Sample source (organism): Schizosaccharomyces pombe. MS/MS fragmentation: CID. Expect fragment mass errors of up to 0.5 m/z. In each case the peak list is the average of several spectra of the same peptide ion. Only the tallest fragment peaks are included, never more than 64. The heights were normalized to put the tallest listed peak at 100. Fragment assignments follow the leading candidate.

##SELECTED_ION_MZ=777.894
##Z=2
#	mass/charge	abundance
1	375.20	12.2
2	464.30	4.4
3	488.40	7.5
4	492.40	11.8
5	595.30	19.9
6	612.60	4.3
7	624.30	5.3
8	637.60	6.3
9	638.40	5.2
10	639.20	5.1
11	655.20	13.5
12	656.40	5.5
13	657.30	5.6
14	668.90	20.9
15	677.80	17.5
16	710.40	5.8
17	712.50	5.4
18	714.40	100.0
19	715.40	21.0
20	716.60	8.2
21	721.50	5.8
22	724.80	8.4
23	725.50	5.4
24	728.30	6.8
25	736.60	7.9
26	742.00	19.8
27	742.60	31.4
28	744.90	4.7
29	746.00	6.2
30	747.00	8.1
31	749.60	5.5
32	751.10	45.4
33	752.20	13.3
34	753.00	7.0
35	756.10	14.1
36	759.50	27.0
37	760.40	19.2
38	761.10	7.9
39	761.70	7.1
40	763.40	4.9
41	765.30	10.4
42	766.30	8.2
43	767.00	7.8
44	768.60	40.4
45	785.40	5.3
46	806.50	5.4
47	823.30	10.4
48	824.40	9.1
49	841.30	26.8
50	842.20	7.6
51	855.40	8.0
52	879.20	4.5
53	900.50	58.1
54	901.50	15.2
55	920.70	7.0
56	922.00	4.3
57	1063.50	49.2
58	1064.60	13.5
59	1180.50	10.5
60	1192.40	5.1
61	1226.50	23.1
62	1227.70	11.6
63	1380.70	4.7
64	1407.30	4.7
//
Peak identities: y3 +SIR at 375.20; y4 +L at 488.40; y6 +PE at 714.40; y7 +A at 785.40; y8 +D at 900.50; y9 +Y at 1063.50; y10 +Y at 1226.50; y11²⁺ +Q at 677.80; y12²⁺ +S at 721.50; b4 at 492.40; b5 +Y at 655.20; b7 +DA at 841.30; b10 +PEL at 1180.50; b12 +SI at 1380.70; y11-H2O²⁺ at 668.90; b7-H2O at 823.30; a4 at 464.30; precursor-H2O²⁺ at 768.60; y6 isotope at 715.40; b7 isotope at 842.20; y8 isotope at 901.50; y9 isotope at 1064.60; y10 isotope at 1227.70
Suggested sequence: ISQYYDAPELSIR - 0.99
Molecular formula: C70H107N17O23
Theoretical neutral mass: 1553.7726 Da
Explained intensity: 55%